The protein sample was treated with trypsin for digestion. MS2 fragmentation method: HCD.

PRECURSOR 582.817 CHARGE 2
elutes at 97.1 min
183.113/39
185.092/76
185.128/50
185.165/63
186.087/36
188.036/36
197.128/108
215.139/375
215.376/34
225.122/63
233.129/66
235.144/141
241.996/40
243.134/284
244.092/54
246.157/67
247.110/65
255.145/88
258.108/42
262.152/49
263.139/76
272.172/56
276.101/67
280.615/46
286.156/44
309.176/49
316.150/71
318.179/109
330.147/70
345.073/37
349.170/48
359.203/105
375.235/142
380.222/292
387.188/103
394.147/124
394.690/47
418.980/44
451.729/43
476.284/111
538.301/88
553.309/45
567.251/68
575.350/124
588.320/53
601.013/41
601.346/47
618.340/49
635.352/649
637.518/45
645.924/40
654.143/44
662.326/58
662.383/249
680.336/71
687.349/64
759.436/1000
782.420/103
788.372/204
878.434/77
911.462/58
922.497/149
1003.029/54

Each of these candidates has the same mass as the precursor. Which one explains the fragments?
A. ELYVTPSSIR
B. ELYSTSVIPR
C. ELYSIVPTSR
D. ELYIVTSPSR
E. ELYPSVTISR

E. b and y ions that find a matching peak: 5 for A, 5 for B, 5 for C, 7 for D and 9 for E.

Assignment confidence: very strong
Annotated peaks: 185.092 internal PS | 215.139 a2 | 225.122 b2-H2O | 243.134 b2 | 262.152 y2 | 375.235 y3 | 380.222 y7^2 | 476.284 y4 | 575.350 y5 | 662.383 y6 | 759.436 y7 | 922.497 y8